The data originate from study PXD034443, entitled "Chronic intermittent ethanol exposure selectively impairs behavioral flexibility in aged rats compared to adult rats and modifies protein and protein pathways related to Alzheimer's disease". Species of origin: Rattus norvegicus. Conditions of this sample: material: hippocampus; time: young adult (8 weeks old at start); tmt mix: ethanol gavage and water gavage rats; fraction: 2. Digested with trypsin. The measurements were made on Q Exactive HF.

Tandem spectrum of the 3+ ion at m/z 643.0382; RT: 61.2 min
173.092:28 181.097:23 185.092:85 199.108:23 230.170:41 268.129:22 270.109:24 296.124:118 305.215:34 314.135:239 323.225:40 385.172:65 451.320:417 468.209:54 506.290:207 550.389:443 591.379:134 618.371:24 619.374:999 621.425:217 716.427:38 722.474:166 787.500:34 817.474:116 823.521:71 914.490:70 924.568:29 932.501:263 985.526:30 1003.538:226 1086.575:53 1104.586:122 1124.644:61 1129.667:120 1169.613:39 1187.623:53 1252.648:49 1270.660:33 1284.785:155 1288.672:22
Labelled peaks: y1 +K(tmtpro) 451.320; y2 +V 550.389; y3 +A 621.425; y4 +T 722.474; y5 +T 823.521; y6 +T 924.568; b2 +(tmtpro)-SN 506.290; b3 +L 619.374; b4 +P 716.427; b5 +T 817.474; b6 +D 932.501; b7 +A 1003.538; b8 +T 1104.586; b6-H2O 914.490; b7-H2O 985.526; b8-H2O 1086.575; b9-H2O 1187.623; b10-H2O 1288.672; a3 591.379; AT internal 173.092; PT-H2O internal 181.097; PT internal 199.108; PTD-H2O internal 296.124; PTD internal 314.135; PTDA internal 385.172; whole tag 305.215
Top hit: (tmtpro)-SNLPTDATTTAVK(tmtpro)
Match probability: 0.99
Share of listed intensity explained: 84%
Bond coverage: 11 of 12
Precursor neutral mass: 1926.093 Da